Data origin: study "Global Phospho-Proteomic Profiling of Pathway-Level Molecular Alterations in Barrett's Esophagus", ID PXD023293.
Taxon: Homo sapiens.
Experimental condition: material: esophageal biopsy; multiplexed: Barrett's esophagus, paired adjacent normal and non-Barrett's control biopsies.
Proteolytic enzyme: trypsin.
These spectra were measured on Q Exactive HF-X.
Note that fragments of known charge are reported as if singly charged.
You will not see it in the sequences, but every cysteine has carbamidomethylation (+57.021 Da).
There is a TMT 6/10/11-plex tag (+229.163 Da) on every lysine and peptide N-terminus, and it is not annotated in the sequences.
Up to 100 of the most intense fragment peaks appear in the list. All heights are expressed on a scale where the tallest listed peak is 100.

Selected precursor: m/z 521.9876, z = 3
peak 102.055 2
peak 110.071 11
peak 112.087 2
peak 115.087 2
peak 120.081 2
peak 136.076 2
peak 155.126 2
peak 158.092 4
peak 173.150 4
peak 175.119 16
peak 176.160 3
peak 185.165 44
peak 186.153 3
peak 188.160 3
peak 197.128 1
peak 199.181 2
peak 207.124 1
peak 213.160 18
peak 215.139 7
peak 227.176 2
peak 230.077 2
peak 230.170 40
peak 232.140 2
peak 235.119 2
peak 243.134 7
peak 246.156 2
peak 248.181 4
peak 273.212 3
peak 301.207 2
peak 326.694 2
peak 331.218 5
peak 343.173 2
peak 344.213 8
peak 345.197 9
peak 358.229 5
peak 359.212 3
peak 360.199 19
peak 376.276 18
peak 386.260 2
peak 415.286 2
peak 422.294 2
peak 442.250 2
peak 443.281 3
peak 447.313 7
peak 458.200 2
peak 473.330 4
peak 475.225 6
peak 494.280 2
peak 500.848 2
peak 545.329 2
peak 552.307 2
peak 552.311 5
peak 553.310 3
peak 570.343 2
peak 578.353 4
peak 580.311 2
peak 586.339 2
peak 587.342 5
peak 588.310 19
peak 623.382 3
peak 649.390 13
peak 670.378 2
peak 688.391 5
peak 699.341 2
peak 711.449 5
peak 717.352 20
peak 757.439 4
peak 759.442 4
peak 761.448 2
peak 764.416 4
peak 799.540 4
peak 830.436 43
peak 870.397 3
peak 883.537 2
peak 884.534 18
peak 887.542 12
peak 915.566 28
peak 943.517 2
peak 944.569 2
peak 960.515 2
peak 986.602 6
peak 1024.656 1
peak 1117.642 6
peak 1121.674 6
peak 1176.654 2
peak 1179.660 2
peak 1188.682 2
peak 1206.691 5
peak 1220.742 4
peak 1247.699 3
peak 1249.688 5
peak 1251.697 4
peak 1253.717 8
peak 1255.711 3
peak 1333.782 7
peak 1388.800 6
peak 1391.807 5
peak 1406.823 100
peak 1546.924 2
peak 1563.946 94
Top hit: NVKDAMAK - 90%
Modifications: only the fixed ones; Intensity explained: 31%; Cleavages seen: 7 of 7; Source protein: Reticulon-4 (RTN4, Q9NQC3); Position in protein: 1172-1179; Protein's organism: Homo sapiens; Measured neutral mass: 1562.941 Da; Residues whose order the peaks leave open: none
What each peak is: intact tag (230.170), b1 (344.213), y1 (376.276), a2 (415.286), b2 (443.281), y2 (447.313), y3 (578.353), y4 (649.390), y5 (764.416), b4 (915.566), b5 (986.602), b6 (1117.642), y6 (1121.674), b7 (1188.682), y7 (1220.742), prec (1563.946)